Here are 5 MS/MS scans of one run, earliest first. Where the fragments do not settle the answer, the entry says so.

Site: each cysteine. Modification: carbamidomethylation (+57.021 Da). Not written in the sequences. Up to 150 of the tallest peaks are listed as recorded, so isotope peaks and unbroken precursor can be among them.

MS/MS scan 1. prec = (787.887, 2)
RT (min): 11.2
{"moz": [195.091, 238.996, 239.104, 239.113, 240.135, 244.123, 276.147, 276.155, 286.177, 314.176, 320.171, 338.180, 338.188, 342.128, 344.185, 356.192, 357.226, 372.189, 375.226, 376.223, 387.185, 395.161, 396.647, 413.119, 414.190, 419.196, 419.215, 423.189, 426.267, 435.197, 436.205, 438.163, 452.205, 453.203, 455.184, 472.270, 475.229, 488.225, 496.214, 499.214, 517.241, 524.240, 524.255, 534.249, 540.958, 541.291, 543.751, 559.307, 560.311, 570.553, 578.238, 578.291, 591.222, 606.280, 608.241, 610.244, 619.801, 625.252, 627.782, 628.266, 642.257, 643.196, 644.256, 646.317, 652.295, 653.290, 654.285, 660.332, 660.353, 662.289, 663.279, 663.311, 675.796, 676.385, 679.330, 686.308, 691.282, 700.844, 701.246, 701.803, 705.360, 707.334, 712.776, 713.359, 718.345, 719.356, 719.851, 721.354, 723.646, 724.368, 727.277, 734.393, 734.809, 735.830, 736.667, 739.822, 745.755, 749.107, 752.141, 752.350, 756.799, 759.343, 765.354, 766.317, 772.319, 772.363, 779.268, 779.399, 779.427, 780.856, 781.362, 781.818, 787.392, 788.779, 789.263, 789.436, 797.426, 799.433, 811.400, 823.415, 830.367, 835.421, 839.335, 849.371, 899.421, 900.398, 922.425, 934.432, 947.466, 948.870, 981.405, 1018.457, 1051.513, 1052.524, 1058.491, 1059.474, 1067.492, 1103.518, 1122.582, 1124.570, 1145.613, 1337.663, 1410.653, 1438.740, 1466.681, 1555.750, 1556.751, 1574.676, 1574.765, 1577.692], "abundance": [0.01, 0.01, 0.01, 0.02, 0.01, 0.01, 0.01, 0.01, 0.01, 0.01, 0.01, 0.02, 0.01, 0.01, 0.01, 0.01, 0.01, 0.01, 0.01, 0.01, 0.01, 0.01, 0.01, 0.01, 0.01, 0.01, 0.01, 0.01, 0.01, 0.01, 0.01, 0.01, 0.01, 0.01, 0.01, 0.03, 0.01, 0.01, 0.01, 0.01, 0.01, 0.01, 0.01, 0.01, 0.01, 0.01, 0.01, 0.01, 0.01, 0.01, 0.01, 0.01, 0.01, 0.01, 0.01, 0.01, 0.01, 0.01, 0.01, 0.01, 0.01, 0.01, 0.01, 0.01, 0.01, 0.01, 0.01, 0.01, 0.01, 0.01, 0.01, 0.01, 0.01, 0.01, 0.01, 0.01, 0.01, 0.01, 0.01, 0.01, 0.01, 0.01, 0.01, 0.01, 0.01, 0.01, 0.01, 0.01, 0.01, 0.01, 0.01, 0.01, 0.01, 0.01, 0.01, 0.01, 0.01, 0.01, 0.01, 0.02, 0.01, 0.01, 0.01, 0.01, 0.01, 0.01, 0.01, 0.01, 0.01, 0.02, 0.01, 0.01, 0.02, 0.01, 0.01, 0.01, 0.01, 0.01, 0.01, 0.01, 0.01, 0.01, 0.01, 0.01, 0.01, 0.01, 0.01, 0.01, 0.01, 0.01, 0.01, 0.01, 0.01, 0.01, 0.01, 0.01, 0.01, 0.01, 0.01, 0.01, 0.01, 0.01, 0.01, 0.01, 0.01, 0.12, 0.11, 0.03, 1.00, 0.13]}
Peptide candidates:
  HTVN(deam)AEVYTSPVEK [strong]
Chemical formula: C69H107N17O25
Matched intensity: 58%
Cleavages seen: 12 of 13
Protein: TonB-dependent receptor (Amuc_1684, B2UM58)
Peak labels: b2 = 239.113 | y2 = 276.155 | b3-H2O = 320.171 | b3 = 338.180 | y3 = 375.226 | b4-H2O = 435.197 | b4 = 453.203 | y4 = 472.270 | b5 = 524.240 | y5-H2O = 541.291 | y5 = 559.307 | y5 13C = 560.311 | b6 = 653.290 | y6 = 660.353 | y13++ = 719.356 | y13++ 13C = 719.851 | b7 = 752.350 | y7 = 823.415 | y9 = 1051.513 | y9 13C = 1052.524 | b13-H2O = 1410.653 | prec = 1574.765

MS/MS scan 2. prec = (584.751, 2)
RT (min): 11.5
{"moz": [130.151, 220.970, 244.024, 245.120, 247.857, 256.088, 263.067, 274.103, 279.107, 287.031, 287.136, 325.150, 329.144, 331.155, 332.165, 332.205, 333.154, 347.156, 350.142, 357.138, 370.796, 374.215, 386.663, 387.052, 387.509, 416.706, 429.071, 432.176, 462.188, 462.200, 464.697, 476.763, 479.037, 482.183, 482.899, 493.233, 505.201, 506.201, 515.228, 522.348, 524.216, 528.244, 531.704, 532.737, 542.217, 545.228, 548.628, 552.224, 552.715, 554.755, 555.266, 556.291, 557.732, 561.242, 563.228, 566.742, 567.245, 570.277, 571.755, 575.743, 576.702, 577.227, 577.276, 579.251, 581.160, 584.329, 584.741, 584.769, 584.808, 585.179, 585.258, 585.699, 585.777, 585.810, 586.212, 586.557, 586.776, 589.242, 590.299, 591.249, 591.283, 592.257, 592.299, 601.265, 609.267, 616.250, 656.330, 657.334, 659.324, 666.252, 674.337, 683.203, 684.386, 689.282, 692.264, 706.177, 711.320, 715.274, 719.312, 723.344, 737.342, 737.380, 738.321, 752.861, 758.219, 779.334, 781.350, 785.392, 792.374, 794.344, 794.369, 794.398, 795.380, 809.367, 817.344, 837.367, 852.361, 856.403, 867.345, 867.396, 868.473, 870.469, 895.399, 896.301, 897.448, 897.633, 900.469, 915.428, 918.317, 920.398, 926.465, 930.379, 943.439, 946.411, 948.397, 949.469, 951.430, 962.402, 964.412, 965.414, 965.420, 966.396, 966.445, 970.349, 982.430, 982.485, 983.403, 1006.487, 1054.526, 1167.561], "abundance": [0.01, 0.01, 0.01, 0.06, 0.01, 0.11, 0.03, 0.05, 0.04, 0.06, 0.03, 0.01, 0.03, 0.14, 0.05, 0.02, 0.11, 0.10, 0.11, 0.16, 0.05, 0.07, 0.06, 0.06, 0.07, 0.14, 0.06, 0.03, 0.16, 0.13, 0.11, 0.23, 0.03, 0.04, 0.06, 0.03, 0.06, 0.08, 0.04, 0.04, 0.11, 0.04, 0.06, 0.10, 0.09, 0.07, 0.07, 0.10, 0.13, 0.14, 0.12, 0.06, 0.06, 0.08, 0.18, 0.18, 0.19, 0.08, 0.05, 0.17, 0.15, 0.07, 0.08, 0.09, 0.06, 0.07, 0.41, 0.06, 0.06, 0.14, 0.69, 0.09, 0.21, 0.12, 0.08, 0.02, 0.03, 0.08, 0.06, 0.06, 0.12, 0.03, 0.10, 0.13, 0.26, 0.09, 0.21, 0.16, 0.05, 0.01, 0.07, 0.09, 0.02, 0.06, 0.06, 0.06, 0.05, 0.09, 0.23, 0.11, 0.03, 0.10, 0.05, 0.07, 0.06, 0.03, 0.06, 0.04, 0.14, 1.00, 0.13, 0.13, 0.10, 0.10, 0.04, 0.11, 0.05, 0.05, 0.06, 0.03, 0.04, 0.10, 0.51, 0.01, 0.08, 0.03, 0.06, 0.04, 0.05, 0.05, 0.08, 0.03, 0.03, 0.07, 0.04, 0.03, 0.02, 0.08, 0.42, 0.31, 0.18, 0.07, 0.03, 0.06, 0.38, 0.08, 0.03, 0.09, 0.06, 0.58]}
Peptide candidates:
  DASTGQFMS(-h2o)DK [weak]
  DASTGQFMSD(-h2o)K [weak]
Peak labels, assuming the first: b3-H2O = 256.088 | b3 = 274.103 | int TGQ = 287.136 | y3 = 331.155 | int GQF = 333.154 | b4-H2O = 357.138 | b5 = 432.176 | y4 = 462.200 | b6-H2O = 542.217 | prec-H2O++ = 575.743 | y5-H2O = 591.249 | y5-H2O 13C = 592.257 | y5 = 609.267 | b7-H2O = 689.282 | y6-H2O = 719.312 | y7 = 794.344 | y8 = 895.399 | y9-H2O = 964.412 | y9-H2O 13C = 965.414 | y9-H2O 13C = 965.420 | y9 = 982.430

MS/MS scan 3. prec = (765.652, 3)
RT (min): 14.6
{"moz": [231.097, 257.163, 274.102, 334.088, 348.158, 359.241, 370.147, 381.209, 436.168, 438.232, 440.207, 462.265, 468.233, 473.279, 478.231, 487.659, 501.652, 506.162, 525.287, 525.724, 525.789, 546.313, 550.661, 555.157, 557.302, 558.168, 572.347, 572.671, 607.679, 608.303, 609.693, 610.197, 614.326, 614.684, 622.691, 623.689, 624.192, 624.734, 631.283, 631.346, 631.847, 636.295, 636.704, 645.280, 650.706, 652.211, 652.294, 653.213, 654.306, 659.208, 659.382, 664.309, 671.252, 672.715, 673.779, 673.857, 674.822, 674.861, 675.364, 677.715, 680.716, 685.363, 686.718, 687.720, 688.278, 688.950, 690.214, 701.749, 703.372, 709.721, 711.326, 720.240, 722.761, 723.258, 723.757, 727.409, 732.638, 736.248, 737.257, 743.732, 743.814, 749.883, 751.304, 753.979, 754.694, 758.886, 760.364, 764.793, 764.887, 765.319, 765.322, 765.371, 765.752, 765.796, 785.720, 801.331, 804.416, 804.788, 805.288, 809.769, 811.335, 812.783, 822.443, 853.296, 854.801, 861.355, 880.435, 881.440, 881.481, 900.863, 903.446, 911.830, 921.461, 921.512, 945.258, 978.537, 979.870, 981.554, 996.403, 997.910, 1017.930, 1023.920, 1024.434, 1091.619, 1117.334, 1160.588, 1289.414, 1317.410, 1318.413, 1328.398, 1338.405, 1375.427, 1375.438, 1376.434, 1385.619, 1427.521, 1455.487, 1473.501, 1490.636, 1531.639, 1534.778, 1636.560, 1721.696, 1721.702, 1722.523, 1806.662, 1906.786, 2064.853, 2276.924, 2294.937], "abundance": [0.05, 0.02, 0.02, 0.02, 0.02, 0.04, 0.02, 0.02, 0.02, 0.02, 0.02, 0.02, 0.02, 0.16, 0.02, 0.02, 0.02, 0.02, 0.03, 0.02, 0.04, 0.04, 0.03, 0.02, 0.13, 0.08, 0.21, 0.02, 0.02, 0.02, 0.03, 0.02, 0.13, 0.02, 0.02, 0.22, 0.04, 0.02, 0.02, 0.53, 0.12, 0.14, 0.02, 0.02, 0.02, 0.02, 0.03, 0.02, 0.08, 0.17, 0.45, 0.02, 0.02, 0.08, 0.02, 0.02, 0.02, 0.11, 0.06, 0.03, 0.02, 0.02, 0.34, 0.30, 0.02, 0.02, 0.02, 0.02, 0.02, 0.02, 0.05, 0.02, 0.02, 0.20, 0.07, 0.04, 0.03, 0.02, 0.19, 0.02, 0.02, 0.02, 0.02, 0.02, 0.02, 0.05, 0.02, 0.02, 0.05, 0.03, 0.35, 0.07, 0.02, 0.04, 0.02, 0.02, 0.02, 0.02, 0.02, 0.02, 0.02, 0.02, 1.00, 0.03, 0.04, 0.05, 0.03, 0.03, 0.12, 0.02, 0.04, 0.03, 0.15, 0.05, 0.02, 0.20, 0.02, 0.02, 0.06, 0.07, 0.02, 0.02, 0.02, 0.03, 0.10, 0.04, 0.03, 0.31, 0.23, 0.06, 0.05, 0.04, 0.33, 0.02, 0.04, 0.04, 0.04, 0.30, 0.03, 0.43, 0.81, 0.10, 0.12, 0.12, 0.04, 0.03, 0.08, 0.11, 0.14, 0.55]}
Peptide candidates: not identified

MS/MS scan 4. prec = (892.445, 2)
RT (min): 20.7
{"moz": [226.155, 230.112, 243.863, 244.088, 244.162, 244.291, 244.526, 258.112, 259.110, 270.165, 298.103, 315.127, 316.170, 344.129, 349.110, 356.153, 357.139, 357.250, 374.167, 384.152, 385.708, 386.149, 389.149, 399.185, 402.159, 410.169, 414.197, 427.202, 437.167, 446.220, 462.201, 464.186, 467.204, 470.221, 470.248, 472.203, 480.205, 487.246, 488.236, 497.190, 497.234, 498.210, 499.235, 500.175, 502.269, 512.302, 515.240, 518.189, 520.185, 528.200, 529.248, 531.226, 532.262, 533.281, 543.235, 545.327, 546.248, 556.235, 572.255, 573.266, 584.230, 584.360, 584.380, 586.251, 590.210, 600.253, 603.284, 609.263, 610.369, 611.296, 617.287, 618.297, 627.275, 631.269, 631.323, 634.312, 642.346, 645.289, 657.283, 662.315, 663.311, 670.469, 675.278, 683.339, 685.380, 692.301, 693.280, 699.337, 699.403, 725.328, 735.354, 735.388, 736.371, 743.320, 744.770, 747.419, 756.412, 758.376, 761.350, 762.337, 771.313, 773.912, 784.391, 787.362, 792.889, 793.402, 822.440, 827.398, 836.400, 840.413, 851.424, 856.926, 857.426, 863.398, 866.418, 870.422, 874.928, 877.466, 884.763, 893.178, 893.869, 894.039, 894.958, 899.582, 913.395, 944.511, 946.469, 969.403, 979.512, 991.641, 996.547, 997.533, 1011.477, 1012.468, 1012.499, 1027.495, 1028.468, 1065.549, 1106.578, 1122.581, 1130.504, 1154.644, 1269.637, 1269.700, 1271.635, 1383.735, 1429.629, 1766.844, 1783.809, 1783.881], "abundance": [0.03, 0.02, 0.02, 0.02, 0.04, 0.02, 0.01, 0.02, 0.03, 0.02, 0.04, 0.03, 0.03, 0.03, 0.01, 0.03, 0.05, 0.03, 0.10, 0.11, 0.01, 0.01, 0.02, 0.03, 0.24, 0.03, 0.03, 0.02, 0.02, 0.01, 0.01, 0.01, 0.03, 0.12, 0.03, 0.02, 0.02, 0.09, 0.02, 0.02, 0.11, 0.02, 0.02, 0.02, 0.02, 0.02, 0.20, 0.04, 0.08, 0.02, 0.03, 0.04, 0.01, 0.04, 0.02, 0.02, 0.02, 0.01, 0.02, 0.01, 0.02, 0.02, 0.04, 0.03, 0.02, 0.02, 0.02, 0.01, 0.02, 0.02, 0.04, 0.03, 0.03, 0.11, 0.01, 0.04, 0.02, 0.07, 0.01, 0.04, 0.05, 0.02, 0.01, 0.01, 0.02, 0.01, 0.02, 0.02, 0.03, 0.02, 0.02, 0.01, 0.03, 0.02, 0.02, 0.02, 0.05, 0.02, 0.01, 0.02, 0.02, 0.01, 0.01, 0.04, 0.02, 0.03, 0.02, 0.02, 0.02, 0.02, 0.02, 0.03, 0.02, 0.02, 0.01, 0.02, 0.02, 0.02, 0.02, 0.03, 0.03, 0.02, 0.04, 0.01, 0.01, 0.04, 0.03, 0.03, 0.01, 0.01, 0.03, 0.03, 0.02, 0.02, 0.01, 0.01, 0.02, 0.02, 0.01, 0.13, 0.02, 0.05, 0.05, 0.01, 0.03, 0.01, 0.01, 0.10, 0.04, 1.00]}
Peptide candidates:
  AENSIFGS(-h2o)PEADNLLPK [moderate]
  AENSIFGSPE(-h2o)ADNLLPK [very weak]
Protein: Glutamate decarboxylase (Amuc_0372, B2UN99)
Peak labels, assuming the first: y2-H2O = 226.155 | y2 = 244.162 | b3-NH3 = 298.103 | b3 = 315.127 | y3 = 357.250 | a4 = 374.167 | b4-H2O = 384.152 | b4 = 402.159 | int ADNL = 414.197 | b5-H2O = 497.234 | b5-NH3 = 498.210 | b5 = 515.240 | y10++ = 533.281 | y5 = 584.380 | b6-NH3 = 645.289 | b6 = 662.315 | y6 = 699.403 | y14++ = 735.388 | y16++ = 856.926 | y16++ 13C = 857.426 | y9-NH3 = 979.512 | y9 = 996.547 | y10 = 1065.549 | y11 = 1122.581 | y12 = 1269.637 | prec = 1783.881

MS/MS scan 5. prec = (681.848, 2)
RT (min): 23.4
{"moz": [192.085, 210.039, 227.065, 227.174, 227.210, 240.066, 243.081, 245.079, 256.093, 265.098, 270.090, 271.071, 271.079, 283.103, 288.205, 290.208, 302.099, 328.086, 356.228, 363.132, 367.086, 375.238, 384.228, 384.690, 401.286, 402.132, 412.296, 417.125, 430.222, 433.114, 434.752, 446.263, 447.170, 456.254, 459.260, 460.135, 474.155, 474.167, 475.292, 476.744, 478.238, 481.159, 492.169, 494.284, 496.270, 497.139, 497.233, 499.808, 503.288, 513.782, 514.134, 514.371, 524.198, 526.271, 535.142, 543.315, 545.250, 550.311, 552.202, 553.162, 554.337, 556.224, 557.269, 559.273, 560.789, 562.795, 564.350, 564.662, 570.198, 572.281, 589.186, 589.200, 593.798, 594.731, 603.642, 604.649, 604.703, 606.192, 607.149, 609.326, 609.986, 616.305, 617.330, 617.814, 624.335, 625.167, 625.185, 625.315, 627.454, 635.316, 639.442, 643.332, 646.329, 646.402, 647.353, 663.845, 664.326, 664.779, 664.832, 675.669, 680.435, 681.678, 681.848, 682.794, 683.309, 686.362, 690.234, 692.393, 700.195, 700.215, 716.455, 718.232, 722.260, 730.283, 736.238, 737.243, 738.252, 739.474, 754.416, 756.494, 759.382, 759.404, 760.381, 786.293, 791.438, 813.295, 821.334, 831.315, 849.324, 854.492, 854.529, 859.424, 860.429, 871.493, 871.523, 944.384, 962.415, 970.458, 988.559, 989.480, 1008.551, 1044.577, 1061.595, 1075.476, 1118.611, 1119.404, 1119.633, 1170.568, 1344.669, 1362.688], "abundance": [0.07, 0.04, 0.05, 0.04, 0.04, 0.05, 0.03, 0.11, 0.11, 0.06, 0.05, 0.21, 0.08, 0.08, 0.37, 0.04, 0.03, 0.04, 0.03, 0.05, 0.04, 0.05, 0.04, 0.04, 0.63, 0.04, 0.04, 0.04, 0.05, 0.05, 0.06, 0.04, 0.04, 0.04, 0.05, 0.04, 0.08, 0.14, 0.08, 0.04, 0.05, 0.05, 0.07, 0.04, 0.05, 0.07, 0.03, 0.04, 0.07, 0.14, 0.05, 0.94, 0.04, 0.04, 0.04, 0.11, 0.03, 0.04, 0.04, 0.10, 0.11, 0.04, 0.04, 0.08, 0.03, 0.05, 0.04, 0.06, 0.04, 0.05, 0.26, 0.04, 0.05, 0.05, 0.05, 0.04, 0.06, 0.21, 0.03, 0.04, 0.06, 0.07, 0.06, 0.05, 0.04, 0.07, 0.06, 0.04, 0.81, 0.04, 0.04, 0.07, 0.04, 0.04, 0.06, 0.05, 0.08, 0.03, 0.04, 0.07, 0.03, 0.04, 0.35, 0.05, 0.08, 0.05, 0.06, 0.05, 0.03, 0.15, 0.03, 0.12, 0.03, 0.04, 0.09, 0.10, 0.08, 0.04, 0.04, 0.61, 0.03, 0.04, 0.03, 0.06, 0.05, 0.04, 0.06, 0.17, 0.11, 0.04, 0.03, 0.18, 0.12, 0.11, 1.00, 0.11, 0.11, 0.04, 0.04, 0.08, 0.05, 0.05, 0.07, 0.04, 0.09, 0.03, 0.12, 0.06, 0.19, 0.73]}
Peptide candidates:
  EDGW(kyn)DEILLLR [strong]
Chemical formula: C60H95N15O21
Matched intensity: 51%
Cleavages seen: 9 of 10
Protein: Xaa-Pro aminopeptidase (Amuc_1106, B2UR47)
Peak labels: b2-H2O = 227.065 | int IL = 227.174 | b2 = 245.079 | y2 = 288.205 | b3 = 302.099 | int DGW(kyn) = 363.132 | y3 = 401.286 | b4-H2O = 474.167 | b4 = 492.169 | y4 = 514.371 | b5-H2O = 589.186 | y10++ = 617.330 | y5 = 627.454 | prec++ = 681.848 | b6-H2O = 718.232 | b6 = 736.238 | y6-NH3 = 739.474 | y6 = 756.494 | a7 = 821.334 | b7-H2O = 831.315 | b7 = 849.324 | y7-NH3 = 854.492 | y7 = 871.523 | b8-H2O = 944.384 | b8 = 962.415 | y8-NH3 = 1044.577 | y8 = 1061.595 | b9 = 1075.476 | y9 = 1118.611 | b10-H2O = 1170.568 | prec = 1362.688

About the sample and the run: The sample material stems from Akkermansia muciniphila ATCC BAA-835. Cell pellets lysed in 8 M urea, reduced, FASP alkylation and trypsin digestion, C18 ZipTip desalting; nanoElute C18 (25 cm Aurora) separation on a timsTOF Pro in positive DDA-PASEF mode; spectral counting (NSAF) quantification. Sample conditions: strain: ATCC BAA-835; treatment: monoculture; medium: BHI base medium; material: cell pellet; time: 24 h. Enzyme used for proteolysis: trypsin. Recorded on timsTOF Pro.